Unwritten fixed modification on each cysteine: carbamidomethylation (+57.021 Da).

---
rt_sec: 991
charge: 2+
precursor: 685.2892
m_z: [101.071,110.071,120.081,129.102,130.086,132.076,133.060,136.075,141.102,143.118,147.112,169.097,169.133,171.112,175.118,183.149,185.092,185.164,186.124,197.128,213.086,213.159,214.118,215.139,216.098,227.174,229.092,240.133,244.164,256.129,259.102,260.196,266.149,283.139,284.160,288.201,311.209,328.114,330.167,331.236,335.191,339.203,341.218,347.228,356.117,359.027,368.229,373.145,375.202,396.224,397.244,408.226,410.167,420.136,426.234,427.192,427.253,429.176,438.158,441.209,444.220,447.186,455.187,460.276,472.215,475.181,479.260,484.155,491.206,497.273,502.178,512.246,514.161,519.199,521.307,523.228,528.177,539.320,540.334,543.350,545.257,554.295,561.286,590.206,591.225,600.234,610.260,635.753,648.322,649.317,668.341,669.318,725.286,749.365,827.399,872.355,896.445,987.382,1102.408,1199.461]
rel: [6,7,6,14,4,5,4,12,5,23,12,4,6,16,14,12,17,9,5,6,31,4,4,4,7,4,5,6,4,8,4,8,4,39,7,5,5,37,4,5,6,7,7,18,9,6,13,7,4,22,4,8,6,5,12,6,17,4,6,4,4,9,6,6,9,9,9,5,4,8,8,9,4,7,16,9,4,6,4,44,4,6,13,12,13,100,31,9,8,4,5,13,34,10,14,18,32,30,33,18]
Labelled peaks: 120.081 [imm F]; 143.118 [a(2)]; 171.112 [b(2)]; 175.118 [y(1)]; 328.114 [int. PDD]; 475.181 [int. PDDF]; 523.228 [y(4)]; 590.206 [int. PDDFD]; 591.225 [y(10)-H2O(2+)]; 600.234 [y(10)(2+)]; 610.260 [y(5)]; 635.753 [y(11)(2+)]; 725.286 [y(6)]; 872.355 [y(7)]; 987.382 [y(8)]; 1102.408 [y(9)]; 1199.461 [y(10)]
Call: VAPDDFDSSCTR (99%)
Theoretical neutral mass: 1368.5616 Da
Bonds covered: 9 of 11
Precursor neutral mass: 1368.564 Da

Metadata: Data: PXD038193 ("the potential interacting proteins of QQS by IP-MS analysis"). Sample source (organism): Arabidopsis thaliana. Sample conditions: material: anthers; time: flower stage 12-15; genotype: QQS overexpression (35S:QQS-Flag); extract: anti-FLAG immunoprecipitation. The sample was digested using trypsin. The fragmentation method was HCD, and the measurements were made on LTQ.